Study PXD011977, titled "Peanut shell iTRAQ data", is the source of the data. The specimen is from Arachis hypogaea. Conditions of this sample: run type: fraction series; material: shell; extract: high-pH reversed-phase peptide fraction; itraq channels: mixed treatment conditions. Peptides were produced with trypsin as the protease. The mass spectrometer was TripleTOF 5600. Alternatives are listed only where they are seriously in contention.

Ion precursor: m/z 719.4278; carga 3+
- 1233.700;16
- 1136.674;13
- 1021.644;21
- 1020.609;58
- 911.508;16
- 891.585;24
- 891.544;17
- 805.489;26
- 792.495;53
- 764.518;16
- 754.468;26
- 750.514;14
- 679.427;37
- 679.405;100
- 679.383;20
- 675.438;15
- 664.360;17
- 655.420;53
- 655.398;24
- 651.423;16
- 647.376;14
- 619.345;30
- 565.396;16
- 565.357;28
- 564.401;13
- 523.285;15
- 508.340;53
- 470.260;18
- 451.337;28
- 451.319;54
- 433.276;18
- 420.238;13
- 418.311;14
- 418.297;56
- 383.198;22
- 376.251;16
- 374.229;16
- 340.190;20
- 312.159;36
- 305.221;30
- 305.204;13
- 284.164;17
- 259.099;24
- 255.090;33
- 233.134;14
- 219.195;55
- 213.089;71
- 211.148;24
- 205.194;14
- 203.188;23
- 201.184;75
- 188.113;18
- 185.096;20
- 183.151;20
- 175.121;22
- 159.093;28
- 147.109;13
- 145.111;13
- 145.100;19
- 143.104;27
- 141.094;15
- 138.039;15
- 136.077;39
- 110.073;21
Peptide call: [iTRAQ8plex]-LFNIVEPDVAVFGK[iTRAQ8plex]
Conf.: almost certain, 99%
Elemental formula: C88[13C]14H162N22[15N]2O26 | Calculated monoisotopic mass: 2155.2503 Da | Explained intensity: 29% | Bond coverage: 10 of 13 | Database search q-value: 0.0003 | Protein's organism: Arachis hypogaea | Order not fixed by the main ion series: P7-A10
Matched peaks:
m/z 451.32: y1
m/z 508.34: y2
m/z 655.40: y3
m/z 754.47: y4
m/z 1136.67: y8
m/z 418.30: b1
m/z 565.36: b2
m/z 679.41: b3
m/z 792.50: b4
m/z 891.54: b5
m/z 1020.61: b6
m/z 651.42: a3